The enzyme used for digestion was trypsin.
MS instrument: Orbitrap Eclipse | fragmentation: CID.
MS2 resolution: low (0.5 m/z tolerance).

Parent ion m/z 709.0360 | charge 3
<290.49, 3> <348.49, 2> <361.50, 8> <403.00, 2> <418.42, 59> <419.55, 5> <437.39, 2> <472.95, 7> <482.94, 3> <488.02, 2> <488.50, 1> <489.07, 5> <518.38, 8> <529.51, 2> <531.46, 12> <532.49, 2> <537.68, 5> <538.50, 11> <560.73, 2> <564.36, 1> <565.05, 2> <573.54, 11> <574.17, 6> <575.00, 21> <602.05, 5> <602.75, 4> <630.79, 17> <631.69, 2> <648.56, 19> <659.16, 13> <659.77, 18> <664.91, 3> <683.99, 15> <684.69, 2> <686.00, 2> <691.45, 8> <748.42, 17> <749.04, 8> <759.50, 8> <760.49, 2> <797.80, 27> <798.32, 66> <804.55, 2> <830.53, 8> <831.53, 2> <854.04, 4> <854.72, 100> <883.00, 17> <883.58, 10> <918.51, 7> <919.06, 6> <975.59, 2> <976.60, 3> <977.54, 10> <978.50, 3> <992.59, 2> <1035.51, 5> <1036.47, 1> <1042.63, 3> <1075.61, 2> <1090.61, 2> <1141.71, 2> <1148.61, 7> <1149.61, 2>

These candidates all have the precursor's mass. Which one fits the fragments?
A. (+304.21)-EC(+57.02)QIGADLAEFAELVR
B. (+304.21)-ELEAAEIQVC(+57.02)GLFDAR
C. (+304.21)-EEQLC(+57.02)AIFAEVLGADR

Answer: C ((+304.21)-EEQLC(+57.02)AIFAEVLGADR). b and y ions matched: 0 for A, 2 for B and 14 for C.

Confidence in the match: very high
Matched peaks: 361.50: y3, 418.42: y4, 419.55: y4 isotope, 518.38: b6^2, 531.46: y5, 532.49: y5 isotope, 575.00: b7^2, 648.56: b8^2, 683.99: b9^2, 691.45: b3, 748.42: b10^2, 759.50: y7, 760.49: y7 isotope, 798.32: b11^2, 804.55: b4, 830.53: y8, 831.53: y8 isotope, 854.72: b12^2, 883.00: b13^2, 918.51: b14^2, 977.54: y9, 978.50: y9 isotope, 1035.51: b6, 1036.47: b6 isotope, 1148.61: b7, 1149.61: b7 isotope